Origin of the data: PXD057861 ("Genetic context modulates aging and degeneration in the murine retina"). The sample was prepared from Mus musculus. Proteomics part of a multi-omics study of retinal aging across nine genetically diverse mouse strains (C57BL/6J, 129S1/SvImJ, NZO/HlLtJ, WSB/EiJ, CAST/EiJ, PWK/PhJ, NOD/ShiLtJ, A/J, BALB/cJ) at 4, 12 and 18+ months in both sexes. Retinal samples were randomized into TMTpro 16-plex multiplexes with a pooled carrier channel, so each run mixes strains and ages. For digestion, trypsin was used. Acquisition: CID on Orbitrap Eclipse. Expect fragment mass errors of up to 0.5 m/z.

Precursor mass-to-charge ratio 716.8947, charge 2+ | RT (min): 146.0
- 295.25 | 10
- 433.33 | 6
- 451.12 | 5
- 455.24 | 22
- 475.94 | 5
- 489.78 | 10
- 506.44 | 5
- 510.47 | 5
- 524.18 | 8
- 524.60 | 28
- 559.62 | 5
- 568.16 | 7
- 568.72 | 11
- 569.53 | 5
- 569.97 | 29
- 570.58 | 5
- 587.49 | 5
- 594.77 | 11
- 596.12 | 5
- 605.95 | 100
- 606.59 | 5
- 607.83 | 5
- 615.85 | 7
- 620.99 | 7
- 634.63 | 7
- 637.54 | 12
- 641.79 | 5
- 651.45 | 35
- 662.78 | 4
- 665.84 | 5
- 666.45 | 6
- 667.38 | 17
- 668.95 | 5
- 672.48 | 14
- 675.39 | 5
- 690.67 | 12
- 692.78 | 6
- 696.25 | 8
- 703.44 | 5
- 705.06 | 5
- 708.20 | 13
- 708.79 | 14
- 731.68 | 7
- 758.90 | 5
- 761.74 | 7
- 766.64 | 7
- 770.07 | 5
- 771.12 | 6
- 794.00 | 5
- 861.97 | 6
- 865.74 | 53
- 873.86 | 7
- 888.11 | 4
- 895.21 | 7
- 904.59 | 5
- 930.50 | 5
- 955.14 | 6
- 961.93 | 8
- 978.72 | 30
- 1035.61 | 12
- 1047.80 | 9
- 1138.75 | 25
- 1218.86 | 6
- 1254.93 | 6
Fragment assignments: 865.74 = b5+; 978.72 = b6+; 1138.75 = b7+; 455.24 = y3+; 667.38 = y5+; 708.20 = precursor-H2O++; 295.25 = y2+; 766.64 = b4+; 506.44 = b2+
Candidates, best first:
- (tmtpro)-SNFLVLC(cam)YL (99%)
Modified residues: a TMTpro tag on the N-terminus and carbamidomethylation on C7; Formula: C61[13C]7H106N12[15N]2O17S; Monoisotopic mass: 1431.7757 Da; Intensity explained: 25%; Protein: Prolyl endopeptidase (Prep, Q9QUR6); Position in protein: 346-354; Species: Mus musculus; Termini: one end was not made by the enzyme